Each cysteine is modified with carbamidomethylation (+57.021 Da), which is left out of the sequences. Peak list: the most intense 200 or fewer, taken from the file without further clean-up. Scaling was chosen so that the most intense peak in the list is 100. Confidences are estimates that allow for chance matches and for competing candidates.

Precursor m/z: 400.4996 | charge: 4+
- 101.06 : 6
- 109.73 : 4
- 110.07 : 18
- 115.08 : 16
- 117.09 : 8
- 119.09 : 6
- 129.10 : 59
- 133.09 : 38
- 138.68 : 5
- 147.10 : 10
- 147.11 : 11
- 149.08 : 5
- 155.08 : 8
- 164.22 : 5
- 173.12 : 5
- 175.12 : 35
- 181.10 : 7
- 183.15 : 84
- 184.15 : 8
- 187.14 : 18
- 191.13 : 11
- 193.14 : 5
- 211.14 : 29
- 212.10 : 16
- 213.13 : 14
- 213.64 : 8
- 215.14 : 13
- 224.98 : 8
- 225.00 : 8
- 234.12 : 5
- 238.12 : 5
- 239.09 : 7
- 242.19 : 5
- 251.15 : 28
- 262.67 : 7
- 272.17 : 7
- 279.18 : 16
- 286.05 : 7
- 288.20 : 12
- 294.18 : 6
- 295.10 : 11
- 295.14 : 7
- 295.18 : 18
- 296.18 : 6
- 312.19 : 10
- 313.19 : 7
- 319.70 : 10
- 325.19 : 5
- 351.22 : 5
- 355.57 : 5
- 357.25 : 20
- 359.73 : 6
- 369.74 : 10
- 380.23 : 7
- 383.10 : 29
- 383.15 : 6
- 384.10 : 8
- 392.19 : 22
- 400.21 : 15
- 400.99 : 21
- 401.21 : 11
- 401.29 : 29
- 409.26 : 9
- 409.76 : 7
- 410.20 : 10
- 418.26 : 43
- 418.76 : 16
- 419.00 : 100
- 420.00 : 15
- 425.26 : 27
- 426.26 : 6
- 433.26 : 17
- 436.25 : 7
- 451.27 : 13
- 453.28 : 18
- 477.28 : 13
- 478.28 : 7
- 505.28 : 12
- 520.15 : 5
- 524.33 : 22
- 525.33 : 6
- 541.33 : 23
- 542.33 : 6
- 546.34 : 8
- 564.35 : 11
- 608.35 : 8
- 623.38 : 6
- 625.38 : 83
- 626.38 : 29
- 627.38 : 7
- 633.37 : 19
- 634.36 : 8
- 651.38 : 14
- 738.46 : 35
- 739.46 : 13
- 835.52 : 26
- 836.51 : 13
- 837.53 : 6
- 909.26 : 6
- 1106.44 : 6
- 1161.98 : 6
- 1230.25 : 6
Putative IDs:
1. KLPGGPTLPLTVHLR | 99%
PTMs: none
Chemical formula: C74H127N21O18
Calculated monoisotopic mass: 1597.9668 Da
Mass error: +1.6 ppm
Matched intensity: 39%
Bonds covered: 11 of 14
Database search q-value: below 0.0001
Neutral mass: 1597.969 Da
Order not fixed by the main ion series: K1-L2, P3-G5
Marked peaks: H immonium at 110.07, y1 at 175.12, internal PGG at 212.10, y3^2+ at 213.13, y3^2+ iso1 at 213.64, b2 at 242.19, y4^2+ at 262.67, y7^3+ at 279.18, y2 at 288.20, internal PTL-H2O at 294.18, internal PTL at 312.19, y5^2+ at 313.19, internal LPGG at 325.19, y6^2+ at 369.74, y7-H2O^2+ at 409.26, y7-H2O^2+ iso1 at 409.76, internal PGGPT at 410.20, y7^2+ at 418.26, y7^2+ iso1 at 418.76, y3 at 425.26, y3 iso1 at 426.26, b5-NH3 at 436.25, internal LTVH at 451.27, b5 at 453.28, y4 at 524.33, y9^2+ at 525.33, y5-NH3 at 608.35, internal PTLPLT at 623.38, y5 at 625.38, y5 iso1 at 626.38, y5 iso2 at 627.38, b7-H2O at 633.37, b7-NH3 at 634.36, b7 at 651.38, y6 at 738.46, y6 iso1 at 739.46, y7 at 835.52

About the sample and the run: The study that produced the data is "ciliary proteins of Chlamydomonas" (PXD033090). Sample origin: Chlamydomonas reinhardtii. The sample: strain: 21gr (CC-1690, mt+); genotype: wild type; material: cilia. The enzyme used for digestion was trypsin. Setup: Q Exactive HF, HCD.